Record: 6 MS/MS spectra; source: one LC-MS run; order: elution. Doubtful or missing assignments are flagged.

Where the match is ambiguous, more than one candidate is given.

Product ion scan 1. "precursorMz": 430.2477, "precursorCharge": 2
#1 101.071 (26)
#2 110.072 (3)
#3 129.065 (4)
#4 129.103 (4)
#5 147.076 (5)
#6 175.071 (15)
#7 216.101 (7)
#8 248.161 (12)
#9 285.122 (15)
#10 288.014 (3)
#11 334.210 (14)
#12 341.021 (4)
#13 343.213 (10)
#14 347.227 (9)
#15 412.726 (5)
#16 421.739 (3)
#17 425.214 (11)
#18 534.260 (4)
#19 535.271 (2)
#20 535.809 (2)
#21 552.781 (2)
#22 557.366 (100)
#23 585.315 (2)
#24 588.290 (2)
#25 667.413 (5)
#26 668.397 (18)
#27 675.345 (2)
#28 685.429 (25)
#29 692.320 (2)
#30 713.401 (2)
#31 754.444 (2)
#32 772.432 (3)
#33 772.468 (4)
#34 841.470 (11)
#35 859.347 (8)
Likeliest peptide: SSQPIVTK
Certainty: 0.99
Neutral mass: 858.481 Da; Residues the ladder does not order: P4-I5, T7-K8
Annotation: {"y2": 248.16, "y3": 347.23, "y5": 557.37, "y6": 685.43, "y6++": 343.21, "y7": 772.47, "b2": 175.07, "y1-H2O": 129.10, "y6-H2O": 667.41, "y6-NH3": 668.40, "y6-H2O++": 334.21, "y7-H2O": 754.44, "b3-H2O": 285.12, "a2": 147.08, "p-NH3++": 421.74, "Imm-Q": 101.07}

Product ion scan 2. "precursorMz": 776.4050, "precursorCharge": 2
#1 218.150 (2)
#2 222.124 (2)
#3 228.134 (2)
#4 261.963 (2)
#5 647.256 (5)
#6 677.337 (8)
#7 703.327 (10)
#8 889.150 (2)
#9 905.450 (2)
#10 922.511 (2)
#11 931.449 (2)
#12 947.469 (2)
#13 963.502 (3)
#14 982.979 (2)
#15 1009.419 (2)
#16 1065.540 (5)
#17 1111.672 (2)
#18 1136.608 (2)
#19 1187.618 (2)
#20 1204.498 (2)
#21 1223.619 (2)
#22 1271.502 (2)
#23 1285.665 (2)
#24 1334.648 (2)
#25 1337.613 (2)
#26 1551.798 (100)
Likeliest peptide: AKESATDGLDKFAAK
Certainty: 0.90
Neutral mass: 1550.795 Da; Residues the ladder does not order: A1-E3, T6-D7, G8-A13, A14-K15
Annotation: {"y2": 218.15, "y10": 1065.54, "y11": 1136.61, "y12": 1223.62, "b7": 703.33, "b13": 1334.65, "y9-NH3": 947.47, "p": 1551.80}

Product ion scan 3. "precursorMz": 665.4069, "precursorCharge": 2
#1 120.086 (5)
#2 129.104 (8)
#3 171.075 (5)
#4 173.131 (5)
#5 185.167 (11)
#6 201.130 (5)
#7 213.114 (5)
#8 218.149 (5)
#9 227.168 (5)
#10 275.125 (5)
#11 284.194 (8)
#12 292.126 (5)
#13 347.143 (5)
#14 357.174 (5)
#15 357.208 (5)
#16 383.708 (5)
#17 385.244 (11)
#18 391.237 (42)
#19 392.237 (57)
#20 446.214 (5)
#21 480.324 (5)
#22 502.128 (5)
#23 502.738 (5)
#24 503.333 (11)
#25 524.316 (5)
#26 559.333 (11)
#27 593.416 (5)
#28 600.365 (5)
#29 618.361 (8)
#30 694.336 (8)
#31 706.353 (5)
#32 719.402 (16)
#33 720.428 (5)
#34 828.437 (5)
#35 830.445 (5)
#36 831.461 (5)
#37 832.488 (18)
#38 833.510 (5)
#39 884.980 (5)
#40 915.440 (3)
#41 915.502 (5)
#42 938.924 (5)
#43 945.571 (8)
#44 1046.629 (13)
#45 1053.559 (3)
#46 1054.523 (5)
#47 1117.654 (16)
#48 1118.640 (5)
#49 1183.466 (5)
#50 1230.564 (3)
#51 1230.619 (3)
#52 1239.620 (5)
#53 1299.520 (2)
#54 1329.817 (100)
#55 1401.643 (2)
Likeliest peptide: IVATILTDSKLR
Certainty: 0.99
Neutral mass: 1328.799 Da; Residues the ladder does not order: I1-V2, S9-R12
Annotation: {"y4": 503.33, "y5": 618.36, "y6": 719.40, "y7": 832.49, "y8": 945.57, "y9": 1046.63, "y10": 1117.65, "y10++": 559.33, "b3": 284.19, "b4": 385.24, "b5-H2O": 480.32, "a2": 185.17, "p": 1329.82}

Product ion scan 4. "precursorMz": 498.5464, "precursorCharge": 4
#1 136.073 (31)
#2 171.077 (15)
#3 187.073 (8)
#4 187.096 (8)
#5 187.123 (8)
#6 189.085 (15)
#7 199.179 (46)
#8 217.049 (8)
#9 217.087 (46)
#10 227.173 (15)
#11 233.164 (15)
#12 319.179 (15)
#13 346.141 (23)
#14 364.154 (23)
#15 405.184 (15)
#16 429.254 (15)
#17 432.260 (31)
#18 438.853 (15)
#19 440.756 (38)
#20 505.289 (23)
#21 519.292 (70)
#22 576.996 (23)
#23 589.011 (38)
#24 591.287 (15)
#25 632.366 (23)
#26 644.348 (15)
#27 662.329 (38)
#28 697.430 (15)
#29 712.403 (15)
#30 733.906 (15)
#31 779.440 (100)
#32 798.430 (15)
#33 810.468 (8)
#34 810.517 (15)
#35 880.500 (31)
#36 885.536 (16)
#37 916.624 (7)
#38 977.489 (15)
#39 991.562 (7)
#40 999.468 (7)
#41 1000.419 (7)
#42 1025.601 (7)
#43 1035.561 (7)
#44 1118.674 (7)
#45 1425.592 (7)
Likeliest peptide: LIIGKDGILSTPATSHVIR
Certainty: 0.90
Neutral mass: 1990.156 Da; Residues the ladder does not order: I3-K5, D6-G7, L9-T11, P12-A13, T14-R19
Annotation: {"y6": 712.40, "y8": 880.50, "y8++": 440.76, "y12+++": 432.26, "y14++": 733.91, "y17+++": 589.01, "b2": 227.17, "b7": 697.43, "b8": 810.52, "a2": 199.18}

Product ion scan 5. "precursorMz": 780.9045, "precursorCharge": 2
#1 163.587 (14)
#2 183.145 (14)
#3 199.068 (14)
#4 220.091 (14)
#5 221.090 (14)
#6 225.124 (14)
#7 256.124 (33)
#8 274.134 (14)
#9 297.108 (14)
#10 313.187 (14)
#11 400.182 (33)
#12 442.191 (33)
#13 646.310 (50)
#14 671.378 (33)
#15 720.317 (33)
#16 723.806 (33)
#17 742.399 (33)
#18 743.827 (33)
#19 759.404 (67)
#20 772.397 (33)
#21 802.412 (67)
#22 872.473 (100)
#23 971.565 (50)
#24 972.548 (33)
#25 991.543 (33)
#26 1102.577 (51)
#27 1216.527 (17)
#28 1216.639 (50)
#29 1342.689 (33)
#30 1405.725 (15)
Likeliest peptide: SSVANMVLLNSNSPK
Certainty: 0.90
Neutral mass: 1559.794 Da; Residues the ladder does not order: S1-A4, N10-K15
Annotation: {"y6": 646.31, "y7": 759.40, "y8": 872.47, "y9": 971.57, "y10": 1102.58, "y11": 1216.64, "b8": 802.41, "y3-H2O": 313.19, "b5-NH3": 442.19, "p-NH3++": 772.40}

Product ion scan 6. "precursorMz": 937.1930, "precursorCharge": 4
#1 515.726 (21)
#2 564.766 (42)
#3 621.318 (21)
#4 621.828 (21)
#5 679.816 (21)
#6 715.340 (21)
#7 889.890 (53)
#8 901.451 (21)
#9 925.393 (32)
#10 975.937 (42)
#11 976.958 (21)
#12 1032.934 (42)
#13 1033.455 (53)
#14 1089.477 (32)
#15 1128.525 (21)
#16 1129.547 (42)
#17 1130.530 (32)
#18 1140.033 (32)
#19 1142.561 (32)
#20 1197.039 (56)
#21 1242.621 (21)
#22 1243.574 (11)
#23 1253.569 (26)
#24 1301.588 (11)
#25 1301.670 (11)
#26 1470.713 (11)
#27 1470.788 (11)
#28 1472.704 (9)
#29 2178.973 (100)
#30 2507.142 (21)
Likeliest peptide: KPC[Carbamidomethyl]TIDGEQVLLDVLDTAGQEEYSAMREQYMR
Certainty: 0.60
Other possibilities: none of these [0.40]
Neutral mass: 3744.743 Da
Annotation: {"y17++": 1032.93, "y18++": 1089.48, "b6": 715.34, "b10": 1128.53, "b10++": 564.77}

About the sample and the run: Schwanniomyces etchellsii was grown in freshwater-based (YPD) or seawater-based (SW-YPD) medium and sampled at different growth stages. Proteomes were compared to find molecular features behind its halotolerance. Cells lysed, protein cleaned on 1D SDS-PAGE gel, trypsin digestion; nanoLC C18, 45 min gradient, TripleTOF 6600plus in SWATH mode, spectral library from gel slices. Digestion: trypsin. Mass spectrometer used: TripleTOF 6600+.